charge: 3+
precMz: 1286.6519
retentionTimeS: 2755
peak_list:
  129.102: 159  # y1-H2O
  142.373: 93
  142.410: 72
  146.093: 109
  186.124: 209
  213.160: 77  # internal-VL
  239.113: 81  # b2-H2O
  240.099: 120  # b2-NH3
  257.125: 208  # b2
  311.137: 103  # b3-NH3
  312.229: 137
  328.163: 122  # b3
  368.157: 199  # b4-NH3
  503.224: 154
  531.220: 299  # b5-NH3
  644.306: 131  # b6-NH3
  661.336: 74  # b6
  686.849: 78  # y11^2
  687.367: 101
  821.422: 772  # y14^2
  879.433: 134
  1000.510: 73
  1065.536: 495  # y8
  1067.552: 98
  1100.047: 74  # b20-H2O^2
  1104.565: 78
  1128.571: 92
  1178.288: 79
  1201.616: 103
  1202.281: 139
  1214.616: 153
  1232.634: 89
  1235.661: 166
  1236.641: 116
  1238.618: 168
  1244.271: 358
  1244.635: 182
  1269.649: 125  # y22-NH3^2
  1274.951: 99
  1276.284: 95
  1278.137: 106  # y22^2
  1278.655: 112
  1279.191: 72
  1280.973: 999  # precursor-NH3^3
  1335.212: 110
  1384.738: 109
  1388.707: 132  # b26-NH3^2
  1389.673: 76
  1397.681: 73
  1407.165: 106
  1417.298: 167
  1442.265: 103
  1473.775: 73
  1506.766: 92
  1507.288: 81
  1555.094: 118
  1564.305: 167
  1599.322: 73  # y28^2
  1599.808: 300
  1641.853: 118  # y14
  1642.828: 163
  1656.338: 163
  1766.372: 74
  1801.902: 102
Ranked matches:
1. QQAGYLADEDVLKIESVLEDPATHGIPSWMFNRK (confidence 60%)
Measured neutral mass: 3856.934 Da

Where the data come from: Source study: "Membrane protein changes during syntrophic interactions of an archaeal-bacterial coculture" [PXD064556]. The study covers Nitratidesulfovibrio vulgaris str. Hildenborough and Methanococcus maripaludis S2. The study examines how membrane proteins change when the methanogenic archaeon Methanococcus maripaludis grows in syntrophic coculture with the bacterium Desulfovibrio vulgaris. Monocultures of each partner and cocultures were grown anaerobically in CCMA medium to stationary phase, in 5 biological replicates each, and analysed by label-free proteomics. Experimental condition: treatment: monoculture; material: whole cells; medium: CCMA medium, anaerobic, 37 °C; time: stationary phase. Digestion: trypsin. Instrument: Orbitrap Exploris 480, HCD.